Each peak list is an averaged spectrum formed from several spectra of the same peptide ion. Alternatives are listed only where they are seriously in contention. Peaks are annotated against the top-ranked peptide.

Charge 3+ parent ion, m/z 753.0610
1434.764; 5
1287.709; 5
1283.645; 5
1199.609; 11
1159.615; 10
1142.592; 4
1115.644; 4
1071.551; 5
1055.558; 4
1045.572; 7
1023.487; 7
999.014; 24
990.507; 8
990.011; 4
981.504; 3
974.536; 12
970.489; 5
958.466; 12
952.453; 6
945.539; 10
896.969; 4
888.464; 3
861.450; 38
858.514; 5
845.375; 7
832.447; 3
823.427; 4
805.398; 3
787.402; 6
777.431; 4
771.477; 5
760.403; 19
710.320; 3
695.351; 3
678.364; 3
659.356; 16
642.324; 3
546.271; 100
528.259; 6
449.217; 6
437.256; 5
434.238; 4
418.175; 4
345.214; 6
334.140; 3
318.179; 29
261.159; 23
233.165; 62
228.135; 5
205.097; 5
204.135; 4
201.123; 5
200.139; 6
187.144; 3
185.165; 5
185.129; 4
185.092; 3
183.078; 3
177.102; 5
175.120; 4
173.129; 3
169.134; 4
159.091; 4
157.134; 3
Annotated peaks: int(AL-CO) (157.134), int(GF-CO) (177.102), int(AL) (185.129), y2 (204.135), int(GF) (205.097), a2 (233.165), b2 (261.159), b3 (318.179), int(GFE) (334.140), y5 (449.217), y6 (546.271), b11++ (642.324), y7 (659.356), y8 (760.403), y16++ (832.447), y9 (861.450), y17++ (896.969), b8-H2O (952.453), y10 (974.536), b18-H2O++ (990.011), b18-NH3++ (990.507), b18++ (999.014), y11 (1045.572), y20++ (1055.558), y12-NH3 (1142.592), y12 (1159.615), b11 (1283.645), y13 (1287.709)
Peptide candidates:
  FLGFEQTFKNALTTLPMGGGK - 99%
Modified residues: none
Molecular formula: C104H161N25O29S
Bond coverage: 16 of 20
Organism: Escherichia coli

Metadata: The analysed material came from Escherichia coli. Frag. method: HCD.